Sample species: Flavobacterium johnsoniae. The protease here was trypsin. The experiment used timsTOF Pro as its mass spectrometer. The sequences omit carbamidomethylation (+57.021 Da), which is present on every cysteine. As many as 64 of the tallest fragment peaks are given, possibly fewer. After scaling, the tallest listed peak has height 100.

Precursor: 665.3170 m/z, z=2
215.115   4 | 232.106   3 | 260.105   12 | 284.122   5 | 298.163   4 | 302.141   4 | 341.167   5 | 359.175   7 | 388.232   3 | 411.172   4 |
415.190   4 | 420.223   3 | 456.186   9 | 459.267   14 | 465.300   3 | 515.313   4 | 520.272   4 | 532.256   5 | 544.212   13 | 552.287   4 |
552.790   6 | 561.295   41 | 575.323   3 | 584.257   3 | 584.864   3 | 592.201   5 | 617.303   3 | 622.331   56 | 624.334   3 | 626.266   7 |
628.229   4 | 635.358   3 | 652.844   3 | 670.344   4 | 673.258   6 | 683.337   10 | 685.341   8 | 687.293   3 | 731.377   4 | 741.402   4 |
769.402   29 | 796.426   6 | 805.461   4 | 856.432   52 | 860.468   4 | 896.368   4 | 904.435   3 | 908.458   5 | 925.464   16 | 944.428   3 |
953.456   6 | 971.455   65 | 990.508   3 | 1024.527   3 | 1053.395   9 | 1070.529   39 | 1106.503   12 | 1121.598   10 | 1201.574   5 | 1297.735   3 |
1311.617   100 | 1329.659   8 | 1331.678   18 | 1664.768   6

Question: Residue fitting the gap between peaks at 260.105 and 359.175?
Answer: The residue matching the gap of 99.070 is valine (V), residue mass 99.068.

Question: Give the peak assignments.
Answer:
388.232 y3
459.267 y4
622.331 y5
769.402 y6
856.432 y7
971.455 y8
1070.529 y9
1201.574 y10
260.105 b2
359.175 b3
953.456 y8-H2O
341.167 b3-H2O
456.186 b4-H2O
544.212 b5-NH3

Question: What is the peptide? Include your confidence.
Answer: QMVDSFYANVR, 99%

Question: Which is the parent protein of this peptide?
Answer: Hemoglobin (SAMN05444388_11389, A0A1M5UBQ5), residues 38 to 48.